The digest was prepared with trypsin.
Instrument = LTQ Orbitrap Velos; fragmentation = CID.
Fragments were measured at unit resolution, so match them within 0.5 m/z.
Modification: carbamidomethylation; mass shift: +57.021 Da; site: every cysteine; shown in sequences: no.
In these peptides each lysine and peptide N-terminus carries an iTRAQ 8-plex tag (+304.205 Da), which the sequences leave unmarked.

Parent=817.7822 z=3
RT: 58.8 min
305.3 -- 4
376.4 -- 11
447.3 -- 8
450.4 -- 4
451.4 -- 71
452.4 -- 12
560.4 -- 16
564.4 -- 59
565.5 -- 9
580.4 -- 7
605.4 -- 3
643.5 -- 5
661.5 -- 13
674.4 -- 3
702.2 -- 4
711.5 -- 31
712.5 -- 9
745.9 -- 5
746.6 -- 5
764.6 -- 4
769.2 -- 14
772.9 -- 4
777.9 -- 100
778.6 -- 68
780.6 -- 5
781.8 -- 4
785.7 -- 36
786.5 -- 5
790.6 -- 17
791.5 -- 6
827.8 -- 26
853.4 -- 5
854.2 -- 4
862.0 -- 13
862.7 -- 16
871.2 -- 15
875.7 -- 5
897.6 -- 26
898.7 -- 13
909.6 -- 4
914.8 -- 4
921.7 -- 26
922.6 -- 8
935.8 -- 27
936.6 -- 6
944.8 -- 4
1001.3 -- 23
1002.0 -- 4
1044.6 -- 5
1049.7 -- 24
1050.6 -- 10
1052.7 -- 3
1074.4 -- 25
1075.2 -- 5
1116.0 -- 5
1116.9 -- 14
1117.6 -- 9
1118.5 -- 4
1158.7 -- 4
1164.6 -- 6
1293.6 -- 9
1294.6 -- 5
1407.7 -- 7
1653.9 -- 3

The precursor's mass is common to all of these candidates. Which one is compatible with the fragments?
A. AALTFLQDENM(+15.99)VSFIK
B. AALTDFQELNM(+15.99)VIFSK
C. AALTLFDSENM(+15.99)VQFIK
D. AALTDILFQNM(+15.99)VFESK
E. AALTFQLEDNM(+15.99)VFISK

Pick A, AALTFLQDENM(+15.99)VSFIK. Count the b and y ions that match: 17 for A, 12 for B, 8 for C, 6 for D and 14 for E.

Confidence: 99%
Interpreted peaks: 376.4 b1, 447.3 b2, 451.4 y1, 452.4 y1 13C, 560.4 b3, 564.4 y2, 565.5 y2 13C, 643.5 b4-H2O, 661.5 b4, 711.5 y3, 712.5 y3 13C, 769.2 b11-H2O(2+), 777.9 b11(2+), 790.6 b5-H2O, 791.5 b5-H2O 13C, 827.8 b12(2+), 862.0 b13-H2O(2+), 871.2 b13(2+), 897.6 y5, 898.7 y5 13C, 921.7 b6, 922.6 b6 13C, 935.8 b14-H2O(2+), 944.8 b14(2+), 1001.3 b15(2+), 1044.6 y6, 1049.7 b7, 1050.6 b7 13C, 1158.7 y7, 1164.6 b8, 1293.6 b9, 1294.6 b9 13C, 1407.7 b10, 1653.9 b12